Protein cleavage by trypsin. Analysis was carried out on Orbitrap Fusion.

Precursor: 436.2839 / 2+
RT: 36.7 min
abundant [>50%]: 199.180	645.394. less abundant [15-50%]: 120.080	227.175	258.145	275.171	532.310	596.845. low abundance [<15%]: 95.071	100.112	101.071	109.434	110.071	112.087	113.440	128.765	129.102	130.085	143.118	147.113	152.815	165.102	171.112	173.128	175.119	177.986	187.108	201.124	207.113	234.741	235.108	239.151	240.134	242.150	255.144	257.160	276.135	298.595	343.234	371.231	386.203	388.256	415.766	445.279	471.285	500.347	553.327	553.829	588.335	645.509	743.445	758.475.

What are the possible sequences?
{"LIISGLQK": "99%"}

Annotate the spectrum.
y1 (147.113); y2 (275.171); y3 (388.256); y4 (445.279); y5 (532.310); y6 (645.394); y7 (758.475); b2 (227.175); y1-H2O (129.102); y1-NH3 (130.085); y2-H2O (257.160); y2-NH3 (258.145); y3-NH3 (371.231); a2 (199.180); internal GL-CO (143.118); internal GL (171.112); internal IS-CO (173.128); internal IS (201.124); internal LQ (242.150); internal SGLQ (386.203); Imm-Q (101.071)